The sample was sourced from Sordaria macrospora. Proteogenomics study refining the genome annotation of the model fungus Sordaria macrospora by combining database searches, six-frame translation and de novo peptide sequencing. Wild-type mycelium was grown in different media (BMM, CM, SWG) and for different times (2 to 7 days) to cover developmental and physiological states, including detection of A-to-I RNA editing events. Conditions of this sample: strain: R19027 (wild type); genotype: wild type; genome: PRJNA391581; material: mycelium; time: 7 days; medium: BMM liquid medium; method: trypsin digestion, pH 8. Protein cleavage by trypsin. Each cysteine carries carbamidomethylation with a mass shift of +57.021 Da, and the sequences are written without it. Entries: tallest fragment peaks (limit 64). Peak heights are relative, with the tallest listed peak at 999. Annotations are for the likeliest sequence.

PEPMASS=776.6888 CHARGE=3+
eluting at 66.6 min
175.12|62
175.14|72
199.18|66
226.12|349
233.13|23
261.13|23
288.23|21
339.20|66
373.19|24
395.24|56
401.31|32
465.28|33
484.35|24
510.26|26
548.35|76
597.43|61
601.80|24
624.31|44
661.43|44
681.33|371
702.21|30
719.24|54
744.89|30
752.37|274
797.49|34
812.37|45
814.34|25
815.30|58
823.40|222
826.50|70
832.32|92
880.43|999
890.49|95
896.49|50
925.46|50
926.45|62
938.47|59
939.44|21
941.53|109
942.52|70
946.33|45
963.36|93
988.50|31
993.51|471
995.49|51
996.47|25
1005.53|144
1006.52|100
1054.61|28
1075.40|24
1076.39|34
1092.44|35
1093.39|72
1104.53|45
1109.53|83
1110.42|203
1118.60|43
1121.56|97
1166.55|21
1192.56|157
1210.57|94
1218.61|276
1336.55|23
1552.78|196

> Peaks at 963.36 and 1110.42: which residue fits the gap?
For a gap of 147.06, the match is phenylalanine (F), with residue mass 147.07.

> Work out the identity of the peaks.
y1 175.12 | internal PQ 226.12 | internal PQL 339.20 | internal FPQ 373.19 | y4 510.26 | y5 624.31 | y6 681.33 | b7-NH3 702.21 | b7 719.24 | y7 752.37 | b8-NH3 815.30 | y8 823.40 | b8 832.32 | y9 880.43 | b9-NH3 946.33 | b9 963.36 | y10 993.51 | b10-NH3 1093.39 | y11-NH3 1104.53 | b10 1110.42 | y11 1121.56 | y12 1218.61

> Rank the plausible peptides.
ADGSCNNIMFPQLGAAGNTYAR
ID confidence: very high